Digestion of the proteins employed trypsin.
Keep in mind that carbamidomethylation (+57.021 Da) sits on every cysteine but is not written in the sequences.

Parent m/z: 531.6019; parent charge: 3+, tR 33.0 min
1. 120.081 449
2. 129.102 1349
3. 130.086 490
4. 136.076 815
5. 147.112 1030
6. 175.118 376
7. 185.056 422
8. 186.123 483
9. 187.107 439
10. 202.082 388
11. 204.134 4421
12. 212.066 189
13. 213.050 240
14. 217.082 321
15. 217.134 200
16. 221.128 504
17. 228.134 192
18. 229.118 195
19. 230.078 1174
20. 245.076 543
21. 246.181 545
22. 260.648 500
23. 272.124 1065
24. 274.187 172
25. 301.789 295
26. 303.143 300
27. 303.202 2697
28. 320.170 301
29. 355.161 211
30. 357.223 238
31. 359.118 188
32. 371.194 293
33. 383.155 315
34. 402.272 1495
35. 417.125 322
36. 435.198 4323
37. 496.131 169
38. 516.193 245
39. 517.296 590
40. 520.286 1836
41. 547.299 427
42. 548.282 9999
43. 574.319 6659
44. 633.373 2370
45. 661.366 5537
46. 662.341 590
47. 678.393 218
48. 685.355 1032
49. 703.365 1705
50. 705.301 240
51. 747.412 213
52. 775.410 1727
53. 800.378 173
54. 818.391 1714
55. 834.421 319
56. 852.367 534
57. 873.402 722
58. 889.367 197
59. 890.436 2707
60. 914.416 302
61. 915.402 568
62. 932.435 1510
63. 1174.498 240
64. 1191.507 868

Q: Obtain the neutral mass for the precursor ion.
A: In daltons, 1591.784, from (m/z − 1.00728) × 3.

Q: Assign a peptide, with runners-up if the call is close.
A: YRDIINDEGDVVGK 99%

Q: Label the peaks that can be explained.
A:
y1-H2O 129.102
y1-NH3 130.086
immonium Y 136.076
y1 147.112
y2-H2O 186.123
y2-NH3 187.107
internal-ND-CO 202.082
y2 204.134
internal-DE-CO 217.082
internal-IN 228.134
internal-DI 229.118
internal-ND 230.078
internal-DE 245.076
internal-GDV 272.124
b2-NH3 303.143
y3 303.202
b2 320.170
internal-NDE 359.118
internal-GDVV 371.194
y4 402.272
internal-DEGD 417.125
b3 435.198
y5 517.296
a4 520.286
b4 548.282
y6 574.319
a5 633.373
b5 661.366
y7-H2O 685.355
y7 703.365
a6 747.412
b6 775.410
y8-H2O 800.378
y8 818.391
b7-NH3 873.402
b7 890.436
y9-H2O 914.416
y9-NH3 915.402
y9 932.435
b10-NH3 1174.498

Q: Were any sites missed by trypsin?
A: Cleavage did not occur after R2; the total is 1.